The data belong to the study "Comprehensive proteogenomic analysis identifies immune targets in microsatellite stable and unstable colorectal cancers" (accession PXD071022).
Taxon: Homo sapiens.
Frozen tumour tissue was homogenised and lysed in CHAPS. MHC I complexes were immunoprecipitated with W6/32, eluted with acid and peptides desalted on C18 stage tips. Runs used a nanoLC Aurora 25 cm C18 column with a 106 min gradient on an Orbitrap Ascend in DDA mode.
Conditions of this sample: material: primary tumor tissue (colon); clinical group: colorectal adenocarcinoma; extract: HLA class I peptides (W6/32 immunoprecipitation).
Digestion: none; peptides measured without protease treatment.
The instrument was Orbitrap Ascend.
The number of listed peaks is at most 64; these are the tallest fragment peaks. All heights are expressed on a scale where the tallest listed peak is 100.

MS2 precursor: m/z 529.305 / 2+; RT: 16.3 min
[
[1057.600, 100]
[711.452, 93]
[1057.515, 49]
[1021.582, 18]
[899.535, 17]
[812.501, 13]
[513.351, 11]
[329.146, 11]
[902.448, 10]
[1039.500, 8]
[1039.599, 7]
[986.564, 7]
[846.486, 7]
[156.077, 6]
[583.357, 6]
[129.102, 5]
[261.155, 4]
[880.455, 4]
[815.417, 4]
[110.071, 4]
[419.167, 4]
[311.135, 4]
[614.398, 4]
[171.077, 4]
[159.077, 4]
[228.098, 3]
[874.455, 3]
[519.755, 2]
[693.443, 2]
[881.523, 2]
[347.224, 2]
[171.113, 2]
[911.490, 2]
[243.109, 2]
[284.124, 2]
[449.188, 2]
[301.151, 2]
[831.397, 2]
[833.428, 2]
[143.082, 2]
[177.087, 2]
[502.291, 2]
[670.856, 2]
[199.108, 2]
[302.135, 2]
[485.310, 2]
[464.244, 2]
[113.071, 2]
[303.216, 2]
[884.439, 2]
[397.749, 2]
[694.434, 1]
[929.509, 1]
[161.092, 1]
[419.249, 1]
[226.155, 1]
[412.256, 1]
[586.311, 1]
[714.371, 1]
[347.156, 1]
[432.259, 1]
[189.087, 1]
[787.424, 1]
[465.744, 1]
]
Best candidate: ASSTPTPIRK, secure
Mods: none; Formula: C45H80N14O15; Share of listed intensity explained: 59%; Backbone bonds with an ion: 8 of 9; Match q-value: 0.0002; From protein: Arf-GAP with GTPase, ANK repeat and PH domain-containing protein 3 (AGAP3, Q96P47); Protein's organism: Homo sapiens; Residues whose order the peaks leave open: P7-I8
Fragment matches: {"y1-H2O": 129.102, "b2": 159.077, "b3-H2O": 228.098, "y2": 303.216, "b4-H2O": 329.146, "b4": 347.156, "y6-H2O^2": 347.224, "y7-H2O^2": 397.749, "y4": 513.351, "y5": 614.398, "y6-H2O": 693.443, "y6": 711.452, "y7": 812.501, "y8-H2O": 881.523, "y8": 899.535, "b9": 911.490, "y9": 986.564, "precursor": 1057.600}
Likely also present: RPGFQQTSH, charge 2, m/z 529.26; its peaks: y1 156.077, y2 243.109, b5 586.311, b6 714.371, b7 815.417, b8 902.448